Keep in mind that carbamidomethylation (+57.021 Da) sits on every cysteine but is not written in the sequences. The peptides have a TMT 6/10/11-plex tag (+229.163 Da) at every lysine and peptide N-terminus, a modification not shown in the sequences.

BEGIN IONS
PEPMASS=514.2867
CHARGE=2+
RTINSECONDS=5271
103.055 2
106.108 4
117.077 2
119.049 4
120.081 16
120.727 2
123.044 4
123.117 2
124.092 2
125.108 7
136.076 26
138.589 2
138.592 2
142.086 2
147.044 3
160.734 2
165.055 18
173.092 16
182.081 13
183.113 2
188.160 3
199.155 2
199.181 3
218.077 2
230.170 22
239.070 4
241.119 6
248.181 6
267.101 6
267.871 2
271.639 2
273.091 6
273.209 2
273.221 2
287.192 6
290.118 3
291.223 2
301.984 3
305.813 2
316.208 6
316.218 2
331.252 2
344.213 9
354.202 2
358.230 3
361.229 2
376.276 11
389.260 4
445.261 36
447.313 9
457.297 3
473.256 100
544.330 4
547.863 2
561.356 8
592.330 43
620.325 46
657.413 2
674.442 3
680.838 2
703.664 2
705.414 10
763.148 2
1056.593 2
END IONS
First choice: GGEFILY
Reliability: likely
Neutral mass: 1026.559 Da
Peak annotations: 120.08 Imm-F, 136.08 Imm-Y, 182.08 y1, 230.17 whole tag, 287.19 b1, 316.22 a2, 344.21 b2, 445.26 a3, 473.26 b3, 592.33 a4, 620.33 b4

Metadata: organism=Drosophila melanogaster. Experimental condition: material: whole embryos; time: 3-5 h after egg laying (post-MZT); extract: iPOND streptavidin pull-down of EdU-labelled nascent chromatin; multiplexed conditions: EdU pulse and thymidine chase replicates. The protein sample was treated with trypsin for digestion. Ions fragmented via HCD.